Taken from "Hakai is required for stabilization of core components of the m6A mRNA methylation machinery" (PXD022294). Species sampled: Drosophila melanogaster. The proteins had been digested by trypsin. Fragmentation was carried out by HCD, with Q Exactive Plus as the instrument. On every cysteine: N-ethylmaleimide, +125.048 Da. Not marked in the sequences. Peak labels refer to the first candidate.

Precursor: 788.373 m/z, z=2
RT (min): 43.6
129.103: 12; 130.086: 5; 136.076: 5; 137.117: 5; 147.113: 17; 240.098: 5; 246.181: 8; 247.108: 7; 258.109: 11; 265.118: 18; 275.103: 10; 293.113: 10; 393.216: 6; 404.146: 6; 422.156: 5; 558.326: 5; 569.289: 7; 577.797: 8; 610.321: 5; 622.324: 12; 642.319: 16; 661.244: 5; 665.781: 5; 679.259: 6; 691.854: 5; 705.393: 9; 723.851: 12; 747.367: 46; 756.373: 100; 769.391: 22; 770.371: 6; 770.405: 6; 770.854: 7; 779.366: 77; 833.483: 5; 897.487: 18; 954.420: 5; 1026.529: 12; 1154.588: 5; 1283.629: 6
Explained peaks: 756.373 [prec-CH4SO^2+], 779.366 [prec-H2O^2+], 769.391 [y6], 265.118 [a2], 897.487 [y7], 147.113 [y1], 642.319 [y10^2+], 129.103 [y1-H2O], 723.851 [y11^2+], 1026.529 [y8], 622.324 [y5], 258.109 [int(EQ)], 293.113 [b2], 275.103 [b2-H2O], 705.393 [y6-CH4SO], 246.181 [y2], 577.797 [y9^2+], 569.289 [y9-NH3^2+], 1283.629 [y10], 404.146 [b3-H2O], 393.216 [y3], 679.259 [b5], 1154.588 [y9], 691.854 [y11-CH4SO^2+], 136.076 [immonium Y], 833.483 [y7-CH4SO], 422.156 [b3], 954.420 [b7], 130.086 [y1-NH3], 558.326 [y5-CH4SO], 240.098 [int(EQ-H2O)], 665.781 [b10^2+], 661.244 [b5-H2O], 610.321 [y10-CH4SO^2+]
First choice: EYEQEKFTQM[+15.9949]VK
Estimated probability: 99%
Calculated monoisotopic mass: 1574.7287 Da; Matched intensity: 86%; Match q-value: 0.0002; Observed mass: 1574.731 Da; Order not shown by the fragments: T8-Q9